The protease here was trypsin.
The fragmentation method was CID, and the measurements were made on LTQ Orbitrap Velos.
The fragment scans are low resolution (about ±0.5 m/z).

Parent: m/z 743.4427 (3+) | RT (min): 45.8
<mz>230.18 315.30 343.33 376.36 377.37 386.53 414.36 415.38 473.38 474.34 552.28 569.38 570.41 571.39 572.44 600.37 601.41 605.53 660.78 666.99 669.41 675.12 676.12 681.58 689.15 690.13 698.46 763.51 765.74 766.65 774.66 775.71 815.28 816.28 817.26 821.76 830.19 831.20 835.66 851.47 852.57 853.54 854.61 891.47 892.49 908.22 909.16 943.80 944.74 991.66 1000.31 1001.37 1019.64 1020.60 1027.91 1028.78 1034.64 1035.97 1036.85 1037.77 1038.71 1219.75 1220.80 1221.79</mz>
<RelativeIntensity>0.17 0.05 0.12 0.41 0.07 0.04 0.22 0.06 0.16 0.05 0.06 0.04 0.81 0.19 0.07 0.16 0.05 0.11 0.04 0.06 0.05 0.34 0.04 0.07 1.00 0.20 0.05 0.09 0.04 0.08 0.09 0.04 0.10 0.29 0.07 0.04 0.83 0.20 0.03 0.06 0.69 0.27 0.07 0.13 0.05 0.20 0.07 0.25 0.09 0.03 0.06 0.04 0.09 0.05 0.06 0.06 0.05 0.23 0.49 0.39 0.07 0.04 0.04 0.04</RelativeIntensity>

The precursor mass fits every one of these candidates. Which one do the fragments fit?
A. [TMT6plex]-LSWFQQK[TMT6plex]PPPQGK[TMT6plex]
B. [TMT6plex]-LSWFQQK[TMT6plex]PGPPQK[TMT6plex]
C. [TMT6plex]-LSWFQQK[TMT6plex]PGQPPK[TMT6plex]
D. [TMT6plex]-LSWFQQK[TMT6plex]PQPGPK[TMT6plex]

Candidate C.

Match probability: 99%
Ions assigned: 315.30 [a1], 343.33 [b1], 376.36 [y1], 377.37 [y1 isotope], 473.38 [y2], 474.34 [y2 isotope], 570.41 [y3], 571.39 [y3 isotope], 600.37 [y11 3+], 605.53 [y7 2+], 669.41 [y8 2+], 689.15 [b7 2+], 698.46 [y4], 763.51 [b4], 830.19 [b10 2+], 852.57 [y6], 853.54 [y6 isotope], 891.47 [b5], 892.49 [b5 isotope], 943.80 [y12 2+], 1019.64 [b6], 1020.60 [b6 isotope]